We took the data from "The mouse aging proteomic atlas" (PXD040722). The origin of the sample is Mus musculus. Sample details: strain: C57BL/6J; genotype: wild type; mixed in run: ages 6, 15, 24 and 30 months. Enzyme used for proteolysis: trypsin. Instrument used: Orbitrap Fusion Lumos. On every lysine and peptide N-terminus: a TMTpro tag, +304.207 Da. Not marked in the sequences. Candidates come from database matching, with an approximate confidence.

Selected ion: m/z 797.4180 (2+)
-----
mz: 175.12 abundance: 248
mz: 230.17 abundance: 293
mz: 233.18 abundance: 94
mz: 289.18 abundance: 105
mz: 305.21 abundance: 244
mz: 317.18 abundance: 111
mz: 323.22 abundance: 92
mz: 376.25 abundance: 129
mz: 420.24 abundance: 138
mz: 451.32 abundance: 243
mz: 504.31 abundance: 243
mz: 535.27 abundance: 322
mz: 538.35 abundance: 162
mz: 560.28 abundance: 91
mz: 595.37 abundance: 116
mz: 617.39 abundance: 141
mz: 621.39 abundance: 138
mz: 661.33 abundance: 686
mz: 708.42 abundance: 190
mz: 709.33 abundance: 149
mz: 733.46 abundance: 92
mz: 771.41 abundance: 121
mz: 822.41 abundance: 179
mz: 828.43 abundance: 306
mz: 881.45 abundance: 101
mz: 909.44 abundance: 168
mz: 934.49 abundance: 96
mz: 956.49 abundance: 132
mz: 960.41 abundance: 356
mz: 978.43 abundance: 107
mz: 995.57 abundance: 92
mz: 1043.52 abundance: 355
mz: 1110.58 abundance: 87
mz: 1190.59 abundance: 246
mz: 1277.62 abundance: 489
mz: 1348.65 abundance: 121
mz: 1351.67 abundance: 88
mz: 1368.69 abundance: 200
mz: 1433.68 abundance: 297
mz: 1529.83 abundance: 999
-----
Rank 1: DDSSLSM(+15.99)SK
Estimated probability: 99%
Mass error: +0.1 ppm
Cleavages seen: 7 of 8
Source protein: Oxysterol-binding protein-related protein 8 (Osbpl8, B9EJ86)
Position in protein: 86-94
Organism: Mus musculus
Annotated peaks:
-----
mz: 175.12 abundance: 248 annotation: n/a
mz: 230.17 abundance: 293 annotation: n/a
mz: 233.18 abundance: 94 annotation: n/a
mz: 289.18 abundance: 105 annotation: n/a
mz: 305.21 abundance: 244 annotation: cleaved tag
mz: 317.18 abundance: 111 annotation: n/a
mz: 323.22 abundance: 92 annotation: n/a
mz: 376.25 abundance: 129 annotation: n/a
mz: 420.24 abundance: 138 annotation: b1+
mz: 451.32 abundance: 243 annotation: y1+
mz: 504.31 abundance: 243 annotation: n/a
mz: 535.27 abundance: 322 annotation: b2+
mz: 538.35 abundance: 162 annotation: y2+
mz: 560.28 abundance: 91 annotation: n/a
mz: 595.37 abundance: 116 annotation: n/a
mz: 617.39 abundance: 141 annotation: n/a
mz: 621.39 abundance: 138 annotation: y3-CH4SO+
mz: 661.33 abundance: 686 annotation: n/a
mz: 708.42 abundance: 190 annotation: y4-CH4SO+
mz: 709.33 abundance: 149 annotation: b4+
mz: 733.46 abundance: 92 annotation: n/a
mz: 771.41 abundance: 121 annotation: n/a
mz: 822.41 abundance: 179 annotation: b5+
mz: 828.43 abundance: 306 annotation: n/a
mz: 881.45 abundance: 101 annotation: a6+
mz: 909.44 abundance: 168 annotation: b6+
mz: 934.49 abundance: 96 annotation: n/a
mz: 956.49 abundance: 132 annotation: n/a
mz: 960.41 abundance: 356 annotation: n/a
mz: 978.43 abundance: 107 annotation: n/a
mz: 995.57 abundance: 92 annotation: y7-CH4SO+
mz: 1043.52 abundance: 355 annotation: n/a
mz: 1110.58 abundance: 87 annotation: y8-CH4SO+
mz: 1190.59 abundance: 246 annotation: n/a
mz: 1277.62 abundance: 489 annotation: n/a
mz: 1348.65 abundance: 121 annotation: n/a
mz: 1351.67 abundance: 88 annotation: n/a
mz: 1368.69 abundance: 200 annotation: n/a
mz: 1433.68 abundance: 297 annotation: n/a
mz: 1529.83 abundance: 999 annotation: n/a
-----